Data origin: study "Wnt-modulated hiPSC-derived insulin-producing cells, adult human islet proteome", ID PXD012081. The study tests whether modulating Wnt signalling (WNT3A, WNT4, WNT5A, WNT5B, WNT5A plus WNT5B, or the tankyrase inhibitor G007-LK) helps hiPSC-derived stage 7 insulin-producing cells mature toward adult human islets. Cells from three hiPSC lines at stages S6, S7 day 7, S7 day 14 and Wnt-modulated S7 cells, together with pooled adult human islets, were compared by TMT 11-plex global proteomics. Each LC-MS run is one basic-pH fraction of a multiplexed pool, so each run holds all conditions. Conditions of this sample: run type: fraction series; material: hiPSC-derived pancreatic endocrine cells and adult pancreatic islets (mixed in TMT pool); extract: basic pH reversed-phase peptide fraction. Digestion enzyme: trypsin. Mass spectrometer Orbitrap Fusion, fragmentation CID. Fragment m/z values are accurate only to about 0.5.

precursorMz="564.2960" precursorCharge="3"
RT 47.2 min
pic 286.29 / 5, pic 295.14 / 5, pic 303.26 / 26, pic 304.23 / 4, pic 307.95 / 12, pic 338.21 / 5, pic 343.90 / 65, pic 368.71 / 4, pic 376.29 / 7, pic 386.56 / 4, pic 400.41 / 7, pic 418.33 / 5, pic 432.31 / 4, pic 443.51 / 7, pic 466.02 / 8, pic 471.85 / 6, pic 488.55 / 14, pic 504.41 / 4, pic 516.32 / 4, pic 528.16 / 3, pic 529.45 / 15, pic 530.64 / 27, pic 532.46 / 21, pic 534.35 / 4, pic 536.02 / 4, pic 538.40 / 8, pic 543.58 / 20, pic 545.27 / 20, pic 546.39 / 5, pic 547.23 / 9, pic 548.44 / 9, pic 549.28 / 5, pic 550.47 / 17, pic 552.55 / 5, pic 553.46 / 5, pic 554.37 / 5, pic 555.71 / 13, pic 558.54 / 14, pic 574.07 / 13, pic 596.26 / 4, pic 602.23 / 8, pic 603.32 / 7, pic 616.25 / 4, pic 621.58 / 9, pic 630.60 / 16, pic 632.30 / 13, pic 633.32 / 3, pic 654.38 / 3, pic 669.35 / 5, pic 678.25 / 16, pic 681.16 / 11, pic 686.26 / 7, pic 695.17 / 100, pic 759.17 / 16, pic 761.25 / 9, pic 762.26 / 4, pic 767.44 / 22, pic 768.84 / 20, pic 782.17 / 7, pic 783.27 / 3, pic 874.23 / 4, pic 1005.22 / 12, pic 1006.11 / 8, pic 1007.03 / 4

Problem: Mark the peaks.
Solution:
- y2 +QR, 303.26
- y3 +E, 432.31
- y4 +L, 545.27
- y5 +S, 632.30
- y6 +E, 761.25
- b4^2, 343.90
- b6^2 +LM, 466.02
- b7^2 +E, 530.64
- b8^2 +S, 574.07
- b9^2 +L, 630.60
- b10^2 +E, 695.17
- b11^2 +Q, 759.17
- b4-NH3, 669.35
- b9-H2O^2, 621.58
- parent-H2O^3, 558.54
- y4 M+1, 546.39
- y5 M+1, 633.32
- y6 M+1, 762.26

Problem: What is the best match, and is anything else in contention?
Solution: [TMT6plex]-RQGDLMESLEQR (almost certain, 99%)